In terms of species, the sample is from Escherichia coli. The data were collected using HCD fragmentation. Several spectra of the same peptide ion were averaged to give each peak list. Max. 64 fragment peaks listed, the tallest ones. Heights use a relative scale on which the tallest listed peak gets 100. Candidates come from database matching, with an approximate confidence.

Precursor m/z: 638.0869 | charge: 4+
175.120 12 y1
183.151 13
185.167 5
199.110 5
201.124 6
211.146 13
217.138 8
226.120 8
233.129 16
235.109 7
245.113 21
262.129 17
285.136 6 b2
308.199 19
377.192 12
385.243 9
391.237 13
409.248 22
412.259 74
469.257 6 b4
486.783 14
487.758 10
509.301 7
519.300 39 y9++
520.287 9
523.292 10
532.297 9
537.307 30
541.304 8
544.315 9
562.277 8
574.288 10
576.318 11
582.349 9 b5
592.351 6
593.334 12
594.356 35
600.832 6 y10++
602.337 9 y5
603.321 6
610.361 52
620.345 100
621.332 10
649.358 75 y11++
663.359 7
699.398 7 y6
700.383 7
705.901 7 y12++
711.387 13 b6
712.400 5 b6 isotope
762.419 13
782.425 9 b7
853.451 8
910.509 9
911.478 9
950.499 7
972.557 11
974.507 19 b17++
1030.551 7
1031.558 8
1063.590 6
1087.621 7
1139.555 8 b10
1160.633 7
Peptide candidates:
* HFLALEAENNLPYPQLPAEARR, almost certain, 99%
PTMs: none; Elemental formula: C115H177N33O33; Cleavages seen: 12 of 21; Protein's organism: Escherichia coli; Stretches of unproven order: H1-F2, L3-A4, E8-N10, P14-L16, A18-R21